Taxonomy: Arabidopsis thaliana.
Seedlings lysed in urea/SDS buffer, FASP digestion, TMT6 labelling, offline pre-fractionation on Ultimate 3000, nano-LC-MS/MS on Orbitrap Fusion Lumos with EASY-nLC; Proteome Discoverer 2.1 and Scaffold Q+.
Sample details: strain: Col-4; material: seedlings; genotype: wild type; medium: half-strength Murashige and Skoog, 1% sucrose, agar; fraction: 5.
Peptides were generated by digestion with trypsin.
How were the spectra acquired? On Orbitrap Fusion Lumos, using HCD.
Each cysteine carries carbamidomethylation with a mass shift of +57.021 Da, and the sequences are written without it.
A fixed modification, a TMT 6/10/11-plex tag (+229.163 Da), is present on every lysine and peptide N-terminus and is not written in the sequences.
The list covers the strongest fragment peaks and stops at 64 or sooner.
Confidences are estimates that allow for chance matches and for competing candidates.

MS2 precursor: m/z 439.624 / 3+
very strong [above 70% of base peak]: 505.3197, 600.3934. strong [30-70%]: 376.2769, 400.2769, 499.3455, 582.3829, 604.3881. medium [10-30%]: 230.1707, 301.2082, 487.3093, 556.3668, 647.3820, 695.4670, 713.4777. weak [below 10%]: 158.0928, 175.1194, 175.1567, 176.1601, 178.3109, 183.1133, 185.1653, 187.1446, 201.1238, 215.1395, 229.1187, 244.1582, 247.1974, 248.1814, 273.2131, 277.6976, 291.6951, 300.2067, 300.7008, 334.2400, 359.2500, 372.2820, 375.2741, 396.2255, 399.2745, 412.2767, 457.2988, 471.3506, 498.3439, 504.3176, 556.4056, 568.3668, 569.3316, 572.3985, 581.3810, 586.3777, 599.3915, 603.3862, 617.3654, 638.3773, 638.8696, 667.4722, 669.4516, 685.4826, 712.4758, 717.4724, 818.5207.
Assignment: AVVTLVEK
Probability: 99%
Formula: C55[13C]8H111N11[15N]2O16
Peak assignments: internal VT-H2O at 183.1133; internal TL-CO at 187.1446; internal VT at 201.1238; internal TL at 215.1395; internal VE at 229.1187; cleaved tag at 230.1707; y2-H2O++ at 244.1582; a1 at 273.2131; b1 at 301.2082; y1-NH3 at 359.2500; a2 at 372.2820; y1 at 376.2769; b2 at 400.2769; a3 at 471.3506; y2-H2O at 487.3093; b3 at 499.3455; y2 at 505.3197; a4 at 572.3985; b4-H2O at 582.3829; y3-H2O at 586.3777; b4 at 600.3934; y3 at 604.3881; a5 at 685.4826; b5-H2O at 695.4670; b5 at 713.4777; y4 at 717.4724; y5 at 818.5207